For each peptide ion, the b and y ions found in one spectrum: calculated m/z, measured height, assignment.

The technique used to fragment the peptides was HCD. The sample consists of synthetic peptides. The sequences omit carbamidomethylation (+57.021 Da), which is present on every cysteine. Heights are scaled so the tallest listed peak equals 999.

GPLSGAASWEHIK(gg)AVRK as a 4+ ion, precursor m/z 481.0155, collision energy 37
155.081:999 = b_2
715.457:869 = y_5
483.304:719 = y_7^2
828.541:699 = y_6
684.381:659 = y_10^2
965.600:559 = y_7
473.319:430 = y_4
719.899:410 = y_11^2
547.825:390 = y_8^2
1094.643:340 = y_8
147.113:300 = y_1
640.865:300 = y_9^2
303.214:220 = y_2
827.445:200 = y_14^2
783.929:190 = y_13^2
402.282:150 = y_3
755.418:150 = y_12^2
355.198:130 = b_4
268.166:110 = b_3
412.219:100 = b_5
554.293:60 = b_7
1367.754:60 = y_10
358.232:50 = y_5^2

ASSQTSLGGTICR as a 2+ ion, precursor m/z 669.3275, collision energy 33
663.324:999 = y_6
863.440:599 = y_8
964.488:539 = y_9
776.408:360 = y_7
606.303:210 = y_5
159.076:110 = b_2
335.150:100 = y_2
175.119:70 = y_1
549.281:60 = y_4
448.234:50 = y_3
1092.547:50 = y_10
475.215:40 = b_5
1179.579:40 = y_11
374.167:30 = b_4
562.247:20 = b_6

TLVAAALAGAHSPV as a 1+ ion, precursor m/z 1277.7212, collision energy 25
1063.589:999 = y_12
976.557:440 = b_11
839.499:150 = b_10
638.326:110 = y_7
439.230:90 = y_4
567.289:90 = y_6
768.461:90 = b_9
640.403:60 = b_7
527.319:50 = b_6
711.440:50 = b_8
751.410:50 = y_8

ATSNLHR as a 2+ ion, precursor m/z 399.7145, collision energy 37
175.119:999 = y_1
626.337:929 = y_5
312.178:420 = y_2
539.305:360 = y_4
425.262:310 = y_3
173.092:190 = b_2
727.385:130 = y_6
313.672:60 = y_5^2
270.156:40 = y_4^2
364.196:20 = y_6^2

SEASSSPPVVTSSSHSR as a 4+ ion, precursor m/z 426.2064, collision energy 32
761.354:999 = y_7
860.422:839 = y_8
217.082:639 = b_2
660.306:569 = y_6
577.302:480 = y_11^2
385.204:470 = y_11^3
573.274:340 = y_5
528.775:330 = y_10^2
175.119:240 = y_1
430.715:230 = y_8^2
486.242:220 = y_4
330.657:210 = y_6^2
381.180:200 = y_7^2
549.215:190 = b_6
1056.543:190 = y_10
288.119:180 = b_3
352.853:160 = y_10^3
375.151:160 = b_4
399.210:160 = y_3
262.151:140 = y_2
959.490:140 = y_9
287.141:90 = y_5^2